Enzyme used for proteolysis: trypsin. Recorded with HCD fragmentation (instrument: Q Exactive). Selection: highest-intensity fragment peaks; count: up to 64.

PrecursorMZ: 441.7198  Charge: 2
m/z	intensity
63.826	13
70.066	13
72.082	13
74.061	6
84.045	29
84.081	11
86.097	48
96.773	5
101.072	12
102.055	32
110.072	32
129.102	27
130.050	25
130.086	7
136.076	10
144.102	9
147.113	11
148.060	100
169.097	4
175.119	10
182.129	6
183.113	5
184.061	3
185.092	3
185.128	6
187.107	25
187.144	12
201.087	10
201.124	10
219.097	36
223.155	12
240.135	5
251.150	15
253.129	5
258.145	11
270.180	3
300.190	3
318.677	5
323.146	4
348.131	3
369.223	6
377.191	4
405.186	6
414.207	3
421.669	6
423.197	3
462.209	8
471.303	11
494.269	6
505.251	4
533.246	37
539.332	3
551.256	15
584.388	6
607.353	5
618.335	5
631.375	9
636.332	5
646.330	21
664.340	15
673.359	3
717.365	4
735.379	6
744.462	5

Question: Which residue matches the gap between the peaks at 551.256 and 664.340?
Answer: The peaks are 113.084 apart, matching leucine or isoleucine (L/I) with residue mass 113.084.

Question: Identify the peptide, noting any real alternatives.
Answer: EVGHGALAE (confidence 99%)

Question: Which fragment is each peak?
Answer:
148.060	y1
219.097	y2
423.197	b4
551.256	b6
664.340	b7
735.379	b8
130.050	y1-H2O
201.087	y2-H2O
405.186	b4-H2O
462.209	b5-H2O
533.246	b6-H2O
646.330	b7-H2O
717.365	b8-H2O
102.055	a1
201.124	a2
258.145	a3
185.128	int(AL)
323.146	int(GHGA)
72.082	imm. V
84.045	imm. E-H2O
86.097	imm. L/I
110.072	imm. H

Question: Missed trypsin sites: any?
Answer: None were missed.

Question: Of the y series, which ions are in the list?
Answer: y1 and y2.

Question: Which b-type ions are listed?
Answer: b4, b6, b7 and b8.